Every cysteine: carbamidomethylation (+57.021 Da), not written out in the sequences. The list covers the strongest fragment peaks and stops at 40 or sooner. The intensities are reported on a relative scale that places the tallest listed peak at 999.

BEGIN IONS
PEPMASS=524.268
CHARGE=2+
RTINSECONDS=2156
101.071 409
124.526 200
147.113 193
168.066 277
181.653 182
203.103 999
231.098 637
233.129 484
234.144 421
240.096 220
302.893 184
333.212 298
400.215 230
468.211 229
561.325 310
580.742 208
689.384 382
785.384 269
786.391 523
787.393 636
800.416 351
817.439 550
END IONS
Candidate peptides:
1. TEQQDIVSK, probability 99%
Modified residues: none
Theoretical neutral mass: 1046.5244 Da
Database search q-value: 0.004
Peptide ends: one end was not made by the enzyme
Matched peaks:
101.07 → Q immonium
147.11 → y1
203.10 → a2
231.10 → b2
234.14 → y2
333.21 → y3
400.22 → y7-H2O²⁺
561.33 → y5
689.38 → y6
800.42 → y7-NH3
817.44 → y7

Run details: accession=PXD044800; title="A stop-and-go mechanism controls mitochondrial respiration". The biological source of the sample is Saccharomyces cerevisiae. Sample details: material: mitochondria. Digestion: trypsin. Spectrometer: Orbitrap Exploris 480.